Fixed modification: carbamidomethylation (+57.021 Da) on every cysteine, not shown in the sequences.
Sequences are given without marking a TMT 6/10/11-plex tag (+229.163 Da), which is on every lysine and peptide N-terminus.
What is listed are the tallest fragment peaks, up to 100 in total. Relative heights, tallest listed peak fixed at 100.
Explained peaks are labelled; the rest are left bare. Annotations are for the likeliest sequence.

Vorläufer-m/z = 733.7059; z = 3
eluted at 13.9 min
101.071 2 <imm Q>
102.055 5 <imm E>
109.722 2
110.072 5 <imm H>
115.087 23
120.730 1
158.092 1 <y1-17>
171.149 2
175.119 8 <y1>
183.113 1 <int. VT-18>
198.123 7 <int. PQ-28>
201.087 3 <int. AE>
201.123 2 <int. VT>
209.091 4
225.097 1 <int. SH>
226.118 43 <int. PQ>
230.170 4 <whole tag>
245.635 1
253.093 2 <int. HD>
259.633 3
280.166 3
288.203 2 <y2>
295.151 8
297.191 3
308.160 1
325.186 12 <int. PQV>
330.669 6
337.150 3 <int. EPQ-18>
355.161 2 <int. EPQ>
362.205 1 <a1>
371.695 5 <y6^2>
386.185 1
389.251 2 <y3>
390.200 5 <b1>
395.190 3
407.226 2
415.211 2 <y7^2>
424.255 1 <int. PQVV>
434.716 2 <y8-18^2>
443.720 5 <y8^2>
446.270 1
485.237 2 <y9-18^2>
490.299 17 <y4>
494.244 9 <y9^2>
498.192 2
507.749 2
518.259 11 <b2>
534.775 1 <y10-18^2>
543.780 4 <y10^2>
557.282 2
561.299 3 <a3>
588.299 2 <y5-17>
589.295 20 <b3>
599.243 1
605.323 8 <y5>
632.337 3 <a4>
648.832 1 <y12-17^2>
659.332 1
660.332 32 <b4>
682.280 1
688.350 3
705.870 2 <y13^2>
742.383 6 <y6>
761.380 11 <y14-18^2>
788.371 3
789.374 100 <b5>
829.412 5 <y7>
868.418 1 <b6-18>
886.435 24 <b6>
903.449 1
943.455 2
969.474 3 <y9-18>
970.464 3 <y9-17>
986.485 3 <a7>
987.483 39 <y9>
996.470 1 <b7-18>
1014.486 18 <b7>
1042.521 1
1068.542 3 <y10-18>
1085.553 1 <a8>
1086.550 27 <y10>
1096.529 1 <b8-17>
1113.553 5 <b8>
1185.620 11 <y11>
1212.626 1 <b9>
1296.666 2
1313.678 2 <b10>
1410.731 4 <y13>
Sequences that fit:
* CQAAEPQVVTGSHDTTIR (prob. 99%)
Mods: only the fixed ones | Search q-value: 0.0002 | Organism: Gallus gallus | Neutral mass: 2198.096 Da | Order not fixed by the main ion series: none

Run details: Organism: Gallus gallus. Sample conditions: strain: specific-pathogen-free chicken; material: bursa of Fabricius; fraction: 5. Digestion was done with trypsin. The instrument in this experiment was Q Exactive Plus; ions were fragmented by HCD.